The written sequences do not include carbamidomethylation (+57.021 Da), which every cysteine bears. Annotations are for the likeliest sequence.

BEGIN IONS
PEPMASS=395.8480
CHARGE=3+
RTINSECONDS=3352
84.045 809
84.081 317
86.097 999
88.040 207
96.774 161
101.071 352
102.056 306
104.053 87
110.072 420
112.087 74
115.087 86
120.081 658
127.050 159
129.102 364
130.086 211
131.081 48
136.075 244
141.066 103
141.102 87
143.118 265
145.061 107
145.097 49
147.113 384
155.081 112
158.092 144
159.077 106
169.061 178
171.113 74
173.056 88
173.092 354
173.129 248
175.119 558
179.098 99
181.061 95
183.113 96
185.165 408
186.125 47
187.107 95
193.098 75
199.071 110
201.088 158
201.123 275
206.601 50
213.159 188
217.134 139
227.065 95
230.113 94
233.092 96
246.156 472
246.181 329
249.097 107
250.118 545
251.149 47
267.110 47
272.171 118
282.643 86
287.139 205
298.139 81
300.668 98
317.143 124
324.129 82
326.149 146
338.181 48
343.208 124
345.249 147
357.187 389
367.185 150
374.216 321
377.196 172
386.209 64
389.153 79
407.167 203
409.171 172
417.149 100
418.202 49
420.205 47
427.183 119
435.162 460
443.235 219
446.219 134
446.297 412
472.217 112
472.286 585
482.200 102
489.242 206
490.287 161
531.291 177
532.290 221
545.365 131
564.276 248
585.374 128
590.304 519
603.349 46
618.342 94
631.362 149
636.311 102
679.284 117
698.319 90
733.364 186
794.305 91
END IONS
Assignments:
ion	m/z
Imm-E-H2O	84.045
Imm-F	120.081
y1	175.119
y2	246.156
b4-H2O	435.162
Imm-H	110.072
y3-NH3	357.187
Imm-Q	101.071
y3	374.216
a1	102.056
Imm-D	88.040
y4	489.242
y6	733.364
b2-H2O	169.061
y6++	367.185
y1-NH3	158.092
b6-H2O	679.284
y4-NH3	472.217
a2	159.077
y5	636.311
y3-NH3++	179.098
b7-H2O	794.305
internal GEH	324.129
Imm-R-NH3	112.087
Candidate: EGEHPFDQAR
Match confidence: secure
Could also be: n/a
Modifications: none
Formula: C50H72N16O18
Intensity explained: 33%
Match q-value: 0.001
Precursor neutral mass: 1184.522 Da
Order not shown by the fragments: E1-H4

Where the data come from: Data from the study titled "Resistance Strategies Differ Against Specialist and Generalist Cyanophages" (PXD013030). Sample conditions: organism: Synechococcus; treatment: cyanophage infection. Proteins were digested with trypsin. Note that the data were acquired on Q Exactive with HCD fragmentation.